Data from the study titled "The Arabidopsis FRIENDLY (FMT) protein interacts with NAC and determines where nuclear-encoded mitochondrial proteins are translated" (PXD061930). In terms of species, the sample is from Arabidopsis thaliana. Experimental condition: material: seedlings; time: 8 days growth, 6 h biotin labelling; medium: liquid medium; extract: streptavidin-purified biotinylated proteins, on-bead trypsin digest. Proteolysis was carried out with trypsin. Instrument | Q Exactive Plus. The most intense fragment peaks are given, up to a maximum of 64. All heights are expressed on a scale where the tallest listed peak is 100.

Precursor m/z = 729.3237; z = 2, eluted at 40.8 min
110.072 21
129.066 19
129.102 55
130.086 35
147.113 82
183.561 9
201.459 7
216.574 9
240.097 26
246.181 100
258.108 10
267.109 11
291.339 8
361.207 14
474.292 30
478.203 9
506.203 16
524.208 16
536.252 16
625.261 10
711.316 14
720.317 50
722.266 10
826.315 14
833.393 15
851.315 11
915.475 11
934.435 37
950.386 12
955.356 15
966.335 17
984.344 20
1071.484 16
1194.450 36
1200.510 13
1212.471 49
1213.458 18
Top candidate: EQEHTDEDLDVK [0.99]
Bond coverage: 8 of 11 | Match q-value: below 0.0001 | Measured neutral mass: 1456.633 Da
Peak annotations: 110.072: Imm-H, 129.102: y1-H2O, 130.086: y1-NH3, 147.113: y1, 240.097: b2-H2O, 246.181: y2, 258.108: b2, 267.109: int EH, 361.207: y3, 474.292: y4, 506.203: b4-H2O, 524.208: b4, 536.252: y9²⁺, 625.261: b5, 720.317: prec-H2O²⁺, 722.266: b6-H2O, 833.393: y7, 851.315: b7-H2O, 934.435: y8, 966.335: b8-H2O, 984.344: b8, 1071.484: y9, 1194.450: b10-H2O, 1212.471: b10